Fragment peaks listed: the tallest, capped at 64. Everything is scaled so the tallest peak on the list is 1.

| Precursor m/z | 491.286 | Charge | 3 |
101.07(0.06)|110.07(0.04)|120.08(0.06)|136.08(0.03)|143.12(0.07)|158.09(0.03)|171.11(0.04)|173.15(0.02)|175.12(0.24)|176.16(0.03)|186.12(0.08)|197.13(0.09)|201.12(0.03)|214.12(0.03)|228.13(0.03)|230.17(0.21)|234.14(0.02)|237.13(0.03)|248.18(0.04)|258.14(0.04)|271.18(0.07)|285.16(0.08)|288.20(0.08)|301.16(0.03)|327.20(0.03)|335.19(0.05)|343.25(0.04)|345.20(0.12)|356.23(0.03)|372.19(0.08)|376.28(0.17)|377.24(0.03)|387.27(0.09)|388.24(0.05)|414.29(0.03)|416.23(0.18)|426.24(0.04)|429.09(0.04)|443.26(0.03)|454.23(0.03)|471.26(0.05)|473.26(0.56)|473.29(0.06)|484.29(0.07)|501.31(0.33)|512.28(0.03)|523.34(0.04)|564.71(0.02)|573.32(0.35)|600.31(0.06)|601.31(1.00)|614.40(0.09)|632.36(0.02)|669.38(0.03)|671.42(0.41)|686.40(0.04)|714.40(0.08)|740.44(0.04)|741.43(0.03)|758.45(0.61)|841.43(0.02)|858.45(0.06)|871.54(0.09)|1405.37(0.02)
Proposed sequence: [+229.1629]-DAGQISGLNVLR (confident)
Modified residues: a TMT 6/10/11-plex tag on the N-terminus; Elemental formula: C60[13C]4H111N18[15N]O20; Calculated monoisotopic mass: 1470.8357 Da; Intensity explained: 82%; Cleavages seen: 11 of 11; Source protein: Stress-70 protein, mitochondrial (Hspa9, P48721); Order not shown by the fragments: none
Annotation: 101.07 [Q immonium]; 143.12 [internal GL-CO]; 158.09 [y1-NH3]; 171.11 [internal GL]; 175.12 [y1]; 186.12 [internal NV-CO]; 201.12 [internal IS]; 214.12 [internal NV]; 228.13 [internal LN]; 230.17 [intact tag]; 258.14 [internal ISG]; 271.18 [y2-NH3]; 285.16 [internal GLN]; 288.20 [y2]; 327.20 [internal LNV]; 345.20 [b1]; 372.19 [internal SGLN]; 387.27 [y3]; 388.24 [a2]; 416.23 [b2]; 473.26 [b3]; 484.29 [y4-NH3]; 501.31 [y4]; 573.32 [a4]; 601.31 [b4]; 614.40 [y5]; 671.42 [y6]; 686.40 [a5]; 714.40 [b5]; 740.44 [y7-H2O]; 741.43 [y7-NH3]; 758.45 [y7]; 841.43 [b7-NH3]; 858.45 [b7]; 871.54 [y8]

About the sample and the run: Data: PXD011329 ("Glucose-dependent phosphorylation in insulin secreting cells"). The origin of the sample is Rattus norvegicus. Recorded for this sample: strain: INS-1E; material: cell lysate; medium: Krebs-Ringer bicarbonate HEPES buffer; multiplexed conditions: high glucose 16.7 mM and low glucose 2.5 mM at 5, 30 and 60 min. The digesting enzyme was trypsin. Instrument | LTQ Orbitrap Elite.